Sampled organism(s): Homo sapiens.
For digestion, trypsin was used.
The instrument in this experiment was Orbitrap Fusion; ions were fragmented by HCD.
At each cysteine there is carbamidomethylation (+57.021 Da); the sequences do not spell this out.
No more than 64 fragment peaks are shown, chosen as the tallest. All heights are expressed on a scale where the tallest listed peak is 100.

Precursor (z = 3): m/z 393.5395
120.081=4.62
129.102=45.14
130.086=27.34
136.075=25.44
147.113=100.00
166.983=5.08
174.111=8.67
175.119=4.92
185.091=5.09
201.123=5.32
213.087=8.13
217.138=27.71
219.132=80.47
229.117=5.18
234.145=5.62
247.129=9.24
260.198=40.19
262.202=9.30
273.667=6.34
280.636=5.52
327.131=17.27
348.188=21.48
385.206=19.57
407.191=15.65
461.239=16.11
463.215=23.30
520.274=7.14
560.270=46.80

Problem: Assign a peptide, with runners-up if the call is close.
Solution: YKDLVPDNSK (confidence 99%)

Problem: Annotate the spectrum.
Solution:
y1-H2O 129.102
y1-NH3 130.086
imm. Y 136.075
y1 147.113
PD-CO internal 185.091
DL-CO internal 201.123
PD internal 213.087
DL internal 229.117
y2 234.145
y5^2 280.636
PDN internal 327.131
y3 348.188
b3 407.191
y4 463.215
b4 520.274
y5 560.270

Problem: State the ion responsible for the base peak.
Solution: The signal at m/z 147.113 is annotated y1: the last residue (K), charge 1+.

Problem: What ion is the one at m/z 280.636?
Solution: The ion y5^2 accounts for m/z 280.636: the last 5 residues (PDNSK), charge 2+.

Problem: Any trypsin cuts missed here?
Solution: 1 (after K2).

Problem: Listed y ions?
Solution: y1, y2, y3, y4 and y5.